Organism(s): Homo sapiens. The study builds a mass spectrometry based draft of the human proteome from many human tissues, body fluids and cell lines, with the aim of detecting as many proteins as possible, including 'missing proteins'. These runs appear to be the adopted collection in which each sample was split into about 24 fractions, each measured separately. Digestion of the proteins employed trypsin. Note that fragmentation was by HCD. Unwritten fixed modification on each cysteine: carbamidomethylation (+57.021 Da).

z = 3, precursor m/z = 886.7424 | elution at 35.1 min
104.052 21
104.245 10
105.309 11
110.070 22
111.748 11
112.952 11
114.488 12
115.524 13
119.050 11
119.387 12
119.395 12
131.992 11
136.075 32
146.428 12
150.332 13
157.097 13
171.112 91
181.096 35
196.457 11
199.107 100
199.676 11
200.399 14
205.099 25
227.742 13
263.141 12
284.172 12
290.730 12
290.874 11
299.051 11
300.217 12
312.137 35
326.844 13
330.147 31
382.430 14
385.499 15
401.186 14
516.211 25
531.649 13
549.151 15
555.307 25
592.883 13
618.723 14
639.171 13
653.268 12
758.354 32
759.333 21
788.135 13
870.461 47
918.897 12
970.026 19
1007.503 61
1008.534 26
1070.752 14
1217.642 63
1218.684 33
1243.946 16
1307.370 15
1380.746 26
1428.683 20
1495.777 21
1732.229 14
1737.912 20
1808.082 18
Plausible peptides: {"PTMADELYNQDYPIHSVEDRHK": "90%"}
PTMs: none
Error: -4.8 ppm
Bonds covered: 9 of 21
Stretches of unproven order: P1-T2, E6-L7, Y8-Y12, P13-I14, H15-E18, D19-R20, H21-K22
Peak labels: 104.05: M immonium, 110.07: H immonium, 136.08: Y immonium, 171.11: a(2), 181.10: b(2)-H2O, 199.11: b(2), 284.17: y(2), 312.14: b(3)-H2O, 330.15: b(3), 401.19: b(4), 516.21: b(5), 555.31: y(4), 758.35: b(7), 1007.50: y(8), 1217.64: y(10)